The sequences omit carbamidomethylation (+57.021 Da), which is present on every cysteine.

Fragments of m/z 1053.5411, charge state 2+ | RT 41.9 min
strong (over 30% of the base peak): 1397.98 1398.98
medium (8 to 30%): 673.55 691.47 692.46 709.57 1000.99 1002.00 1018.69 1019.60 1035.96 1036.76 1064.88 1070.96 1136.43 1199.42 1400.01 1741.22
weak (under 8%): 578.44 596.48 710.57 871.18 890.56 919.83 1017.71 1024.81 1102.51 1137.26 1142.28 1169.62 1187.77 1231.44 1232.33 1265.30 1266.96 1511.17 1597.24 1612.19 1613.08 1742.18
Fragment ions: [(1397.98, "y12"), (1398.98, "y12 isotope"), (691.47, "b6-H2O"), (709.57, "b6"), (1064.88, "b9-H2O"), (1741.22, "y15"), (871.18, "y15 2+"), (578.44, "b5-H2O"), (1612.19, "y14"), (1613.08, "y14 isotope"), (1024.81, "y9"), (596.48, "b5"), (1187.77, "y10"), (1169.62, "y10-H2O"), (1511.17, "y13"), (919.83, "b8"), (710.57, "b6 isotope"), (1742.18, "y15 isotope")]
Plausible peptides:
- N(+0.98)HIETIPIYEFTNITATK - 0.80
Precursor neutral mass: 2105.068 Da

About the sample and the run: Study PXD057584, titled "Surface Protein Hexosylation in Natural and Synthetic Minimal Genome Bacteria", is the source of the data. Species in the dataset: Mycoplasmoides genitalium G37 and Mycoplasma mycoides subsp. capri str. GM12. The study tests whether the surface protein hexosylation system, which uses hexoses cleaved from exogenous oligosaccharides, is conserved in minimal-genome mycoplasmas, including the synthetic minimal bacterium JCVI-Syn3A. Membrane-enriched proteins were digested and analysed by LC-MS/MS to find hexosylated peptides and sites. Conditions of this sample: strain: JCVI-Syn3A; material: membrane-enriched cell fraction; genotype: synthetic minimal genome; medium: SP4 medium with 3 mg/mL maltose; time: stationary phase; extract: trypsin/Lys-C digest, C18 cleanup. Proteins were proteolysed with trypsin. Instrument = LTQ Orbitrap Velos Pro. Fragment masses are of low resolution, good to about 0.5 m/z.